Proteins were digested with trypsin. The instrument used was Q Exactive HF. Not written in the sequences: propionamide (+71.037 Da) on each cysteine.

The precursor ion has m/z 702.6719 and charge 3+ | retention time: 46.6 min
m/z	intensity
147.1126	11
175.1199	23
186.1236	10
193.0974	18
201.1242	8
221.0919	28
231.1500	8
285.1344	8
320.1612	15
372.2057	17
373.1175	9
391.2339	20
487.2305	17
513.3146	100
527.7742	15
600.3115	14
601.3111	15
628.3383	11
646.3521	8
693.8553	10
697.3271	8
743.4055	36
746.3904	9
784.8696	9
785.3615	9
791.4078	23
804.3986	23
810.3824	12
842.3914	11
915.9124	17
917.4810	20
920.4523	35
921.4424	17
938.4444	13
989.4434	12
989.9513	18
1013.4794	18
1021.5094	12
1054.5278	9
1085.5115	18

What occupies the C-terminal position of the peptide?
It is arginine (R).

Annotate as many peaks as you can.
175.1199 [y1] | 513.3146 [y5] | 628.3383 [y6] | 784.8696 [y14²⁺] | 791.4078 [y7] | 842.3914 [y15²⁺] | 915.9124 [y16²⁺] | 920.4523 [y8] | 989.4434 [y17²⁺] | 989.9513 [y17²⁺ iso1]

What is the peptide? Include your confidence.
KFFDANYDGKEYDPVAAR
Assignment confidence: very strong
Could also be: n/a
Likely also present: GYVFQM[Oxidation]EM[Oxidation]IVR/2 at m/z 702.84, with 221.0919 [b2] | 320.1612 [b3] | 810.3824 [y6] | 938.4444 [y7] | 1085.5115 [y8]